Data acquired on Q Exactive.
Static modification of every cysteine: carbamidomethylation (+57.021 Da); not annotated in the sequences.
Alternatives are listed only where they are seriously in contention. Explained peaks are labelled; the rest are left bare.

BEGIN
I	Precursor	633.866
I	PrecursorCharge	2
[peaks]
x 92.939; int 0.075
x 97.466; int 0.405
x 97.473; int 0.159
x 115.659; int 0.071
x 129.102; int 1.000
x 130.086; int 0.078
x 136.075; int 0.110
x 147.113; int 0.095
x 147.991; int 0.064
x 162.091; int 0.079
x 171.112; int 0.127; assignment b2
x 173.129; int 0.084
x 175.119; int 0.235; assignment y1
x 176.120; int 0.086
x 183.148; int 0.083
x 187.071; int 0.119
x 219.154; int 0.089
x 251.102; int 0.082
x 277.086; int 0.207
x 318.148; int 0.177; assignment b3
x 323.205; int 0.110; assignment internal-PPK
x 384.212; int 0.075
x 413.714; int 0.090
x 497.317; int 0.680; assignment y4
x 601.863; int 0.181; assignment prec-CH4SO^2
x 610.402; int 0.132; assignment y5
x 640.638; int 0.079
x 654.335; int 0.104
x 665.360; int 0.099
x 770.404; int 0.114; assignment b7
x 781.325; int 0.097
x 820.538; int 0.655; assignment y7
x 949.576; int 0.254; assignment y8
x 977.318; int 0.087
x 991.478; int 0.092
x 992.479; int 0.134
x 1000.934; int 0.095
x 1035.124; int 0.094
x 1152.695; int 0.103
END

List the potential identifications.
GLM(+15.99)EPLLPPKR, probability 99%

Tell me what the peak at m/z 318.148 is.
mz=318.148; ion=b3; description=the first 3 residues (GLM), charge 1+

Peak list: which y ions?
y1, y4, y5, y7 and y8.

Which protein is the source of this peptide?
Glutaminyl-peptide cyclotransferase-like protein (QPCTL, Q9NXS2), residues 17 to 27.

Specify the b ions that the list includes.
b2, b3 and b7.